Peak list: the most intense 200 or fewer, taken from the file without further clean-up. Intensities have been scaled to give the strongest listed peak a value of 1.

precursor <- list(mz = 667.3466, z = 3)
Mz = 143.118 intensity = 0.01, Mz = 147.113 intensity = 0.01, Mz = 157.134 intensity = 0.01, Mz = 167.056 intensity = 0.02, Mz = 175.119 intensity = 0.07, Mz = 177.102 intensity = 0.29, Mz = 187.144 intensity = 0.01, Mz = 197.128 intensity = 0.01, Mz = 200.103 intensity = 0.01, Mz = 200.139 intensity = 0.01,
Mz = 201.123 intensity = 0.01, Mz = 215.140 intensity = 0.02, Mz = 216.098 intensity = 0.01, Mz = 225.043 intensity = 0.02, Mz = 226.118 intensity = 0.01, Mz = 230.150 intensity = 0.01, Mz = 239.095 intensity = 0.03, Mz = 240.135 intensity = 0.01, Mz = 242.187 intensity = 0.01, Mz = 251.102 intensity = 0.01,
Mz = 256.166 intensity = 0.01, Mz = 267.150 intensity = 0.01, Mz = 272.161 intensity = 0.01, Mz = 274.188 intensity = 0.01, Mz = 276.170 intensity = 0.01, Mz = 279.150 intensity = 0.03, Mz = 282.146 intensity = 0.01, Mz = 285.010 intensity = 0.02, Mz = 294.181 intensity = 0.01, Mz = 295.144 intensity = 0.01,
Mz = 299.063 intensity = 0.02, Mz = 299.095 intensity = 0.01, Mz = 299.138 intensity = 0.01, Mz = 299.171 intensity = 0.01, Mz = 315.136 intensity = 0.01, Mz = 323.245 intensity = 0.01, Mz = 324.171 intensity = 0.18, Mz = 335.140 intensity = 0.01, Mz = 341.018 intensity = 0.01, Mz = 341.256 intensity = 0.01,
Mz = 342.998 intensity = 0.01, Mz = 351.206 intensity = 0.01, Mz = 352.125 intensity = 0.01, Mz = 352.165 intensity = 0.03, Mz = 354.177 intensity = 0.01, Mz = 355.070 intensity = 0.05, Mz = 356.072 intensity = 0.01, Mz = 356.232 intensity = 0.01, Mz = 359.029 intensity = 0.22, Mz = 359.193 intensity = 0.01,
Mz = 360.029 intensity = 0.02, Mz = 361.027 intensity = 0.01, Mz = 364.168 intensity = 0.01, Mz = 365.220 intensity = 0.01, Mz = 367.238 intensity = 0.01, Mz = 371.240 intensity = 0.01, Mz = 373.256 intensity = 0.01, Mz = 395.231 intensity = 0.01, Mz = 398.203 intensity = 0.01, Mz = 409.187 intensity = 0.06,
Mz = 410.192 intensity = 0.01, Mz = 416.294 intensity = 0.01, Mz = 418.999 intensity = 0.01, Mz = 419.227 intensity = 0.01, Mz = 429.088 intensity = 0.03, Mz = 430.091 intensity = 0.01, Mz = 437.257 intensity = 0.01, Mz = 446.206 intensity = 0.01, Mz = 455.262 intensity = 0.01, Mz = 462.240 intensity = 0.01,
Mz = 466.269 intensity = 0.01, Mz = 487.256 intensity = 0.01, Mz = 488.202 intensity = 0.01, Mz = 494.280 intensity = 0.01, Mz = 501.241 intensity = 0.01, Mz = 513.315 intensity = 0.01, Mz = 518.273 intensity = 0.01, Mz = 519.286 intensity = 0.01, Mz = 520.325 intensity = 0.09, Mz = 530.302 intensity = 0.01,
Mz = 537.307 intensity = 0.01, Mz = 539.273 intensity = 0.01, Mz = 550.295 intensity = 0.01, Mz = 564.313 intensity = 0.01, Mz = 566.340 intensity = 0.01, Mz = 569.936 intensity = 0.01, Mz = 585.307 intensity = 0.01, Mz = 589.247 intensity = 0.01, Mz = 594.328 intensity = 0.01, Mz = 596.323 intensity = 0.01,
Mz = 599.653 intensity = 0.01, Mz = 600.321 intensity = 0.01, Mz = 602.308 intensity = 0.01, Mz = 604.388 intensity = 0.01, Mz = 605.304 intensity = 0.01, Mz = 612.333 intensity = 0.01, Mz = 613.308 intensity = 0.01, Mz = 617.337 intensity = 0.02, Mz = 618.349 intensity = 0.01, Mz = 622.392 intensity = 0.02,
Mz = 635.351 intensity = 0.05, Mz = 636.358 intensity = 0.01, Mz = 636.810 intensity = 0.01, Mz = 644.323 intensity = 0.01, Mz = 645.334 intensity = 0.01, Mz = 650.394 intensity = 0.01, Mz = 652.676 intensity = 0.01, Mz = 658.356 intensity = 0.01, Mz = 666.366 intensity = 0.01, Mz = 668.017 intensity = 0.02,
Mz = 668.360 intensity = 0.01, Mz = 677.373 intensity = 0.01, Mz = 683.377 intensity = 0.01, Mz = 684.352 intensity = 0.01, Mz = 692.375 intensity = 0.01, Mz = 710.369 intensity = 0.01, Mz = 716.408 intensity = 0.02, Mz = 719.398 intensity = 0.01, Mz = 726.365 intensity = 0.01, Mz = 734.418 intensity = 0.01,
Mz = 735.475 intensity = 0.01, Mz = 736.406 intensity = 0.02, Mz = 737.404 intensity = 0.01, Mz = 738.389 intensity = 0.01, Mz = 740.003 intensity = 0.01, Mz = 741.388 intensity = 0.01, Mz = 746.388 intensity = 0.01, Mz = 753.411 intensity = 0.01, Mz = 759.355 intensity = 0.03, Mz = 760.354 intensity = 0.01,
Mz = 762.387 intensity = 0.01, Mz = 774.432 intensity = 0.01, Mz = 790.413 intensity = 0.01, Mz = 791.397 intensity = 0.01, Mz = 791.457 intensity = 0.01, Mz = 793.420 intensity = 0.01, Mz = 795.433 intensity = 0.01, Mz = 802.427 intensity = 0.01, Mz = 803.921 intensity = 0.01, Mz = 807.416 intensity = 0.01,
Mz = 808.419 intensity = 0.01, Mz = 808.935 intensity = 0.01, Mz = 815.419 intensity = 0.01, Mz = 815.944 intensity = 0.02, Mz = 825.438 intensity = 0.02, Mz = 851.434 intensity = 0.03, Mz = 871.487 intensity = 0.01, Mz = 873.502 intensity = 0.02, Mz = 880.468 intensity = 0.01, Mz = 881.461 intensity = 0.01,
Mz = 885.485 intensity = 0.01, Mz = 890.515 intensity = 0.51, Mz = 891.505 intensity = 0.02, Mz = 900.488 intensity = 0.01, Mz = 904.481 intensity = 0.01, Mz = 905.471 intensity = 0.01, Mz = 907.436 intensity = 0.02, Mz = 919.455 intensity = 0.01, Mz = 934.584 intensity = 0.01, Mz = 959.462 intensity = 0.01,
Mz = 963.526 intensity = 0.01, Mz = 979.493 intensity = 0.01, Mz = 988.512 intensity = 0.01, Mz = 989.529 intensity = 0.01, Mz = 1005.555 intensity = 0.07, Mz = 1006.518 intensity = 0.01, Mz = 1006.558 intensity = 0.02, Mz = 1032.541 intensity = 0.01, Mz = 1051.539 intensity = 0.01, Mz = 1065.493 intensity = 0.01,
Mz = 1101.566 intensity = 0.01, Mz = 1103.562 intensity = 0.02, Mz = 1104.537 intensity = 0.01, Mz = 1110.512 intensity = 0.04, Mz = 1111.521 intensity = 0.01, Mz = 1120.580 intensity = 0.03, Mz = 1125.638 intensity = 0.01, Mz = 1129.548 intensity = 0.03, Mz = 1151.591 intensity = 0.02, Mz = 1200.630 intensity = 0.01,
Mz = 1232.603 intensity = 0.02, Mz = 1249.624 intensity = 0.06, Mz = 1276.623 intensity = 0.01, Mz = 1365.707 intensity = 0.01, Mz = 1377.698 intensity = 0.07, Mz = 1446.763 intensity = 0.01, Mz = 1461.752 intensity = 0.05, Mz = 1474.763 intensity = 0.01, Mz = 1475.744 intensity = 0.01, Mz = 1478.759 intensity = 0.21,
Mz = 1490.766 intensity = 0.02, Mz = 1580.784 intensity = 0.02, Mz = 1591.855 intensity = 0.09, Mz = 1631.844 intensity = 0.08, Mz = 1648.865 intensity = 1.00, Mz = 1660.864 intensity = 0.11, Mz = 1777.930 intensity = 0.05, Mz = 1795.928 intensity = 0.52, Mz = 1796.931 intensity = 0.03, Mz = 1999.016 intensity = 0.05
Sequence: [+57.0215]-FFGLTKEDDVRDFVVR (85%)
Monoisotopic mass: 1999.0163 Da; Precursor mass error: +0.8 ppm; Matched intensity: 67%; Cleavages seen: 15 of 15; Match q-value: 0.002; From protein: Small ribosomal subunit protein eS6 (RPS6A, A0A1D8PL99); Residues the ladder does not order: none
Annotation: 175.119 [y1] | 177.102 [a1] | 187.144 [LT-CO internal] | 197.128 [LT-H2O internal] | 215.140 [LT internal] | 230.150 [TK internal] | 272.161 [GLT internal] | 274.188 [y2] | 324.171 [a2] | 352.165 [b2] | 356.232 [y3-NH3] | 359.193 [TKE internal] | 373.256 [y3] | 409.187 [b3] | 410.192 [b3 isotope] | 419.227 [FGLT internal] | 437.257 [y7-NH3++] | 488.202 [KEDD internal] | 494.280 [y8-H2O++] | 518.273 [VRDF internal] | 520.325 [y4] | 550.295 [y14+++] | 605.304 [b10++] | 617.337 [y5-H2O] | 635.351 [y5] | 636.358 [y5 isotope] | 774.432 [y6-NH3] | 791.457 [y6] | 815.944 [y14-H2O++] | 873.502 [y7-NH3] | 880.468 [b7] | 890.515 [y7] | 988.512 [y8-NH3] | 1005.555 [y8] | 1006.558 [y8 isotope] | 1103.562 [y9-NH3] | 1110.512 [b9] | 1111.521 [b9 isotope] | 1120.580 [y9] | 1232.603 [y10-NH3] | 1249.624 [y10] | 1377.698 [y11] | 1461.752 [y12-NH3] | 1478.759 [y12] | 1591.855 [y13] | 1631.844 [y14-NH3] | 1648.865 [y14] | 1777.930 [y15-H2O] | 1795.928 [y15] | 1796.931 [y15 isotope]

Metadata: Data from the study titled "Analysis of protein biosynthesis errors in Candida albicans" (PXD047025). The sample was taken from Candida albicans. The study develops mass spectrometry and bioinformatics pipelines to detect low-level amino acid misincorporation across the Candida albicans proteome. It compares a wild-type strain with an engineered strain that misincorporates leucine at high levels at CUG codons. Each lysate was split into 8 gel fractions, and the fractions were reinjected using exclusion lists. Cleavage enzyme: trypsin. Instrument = Q Exactive.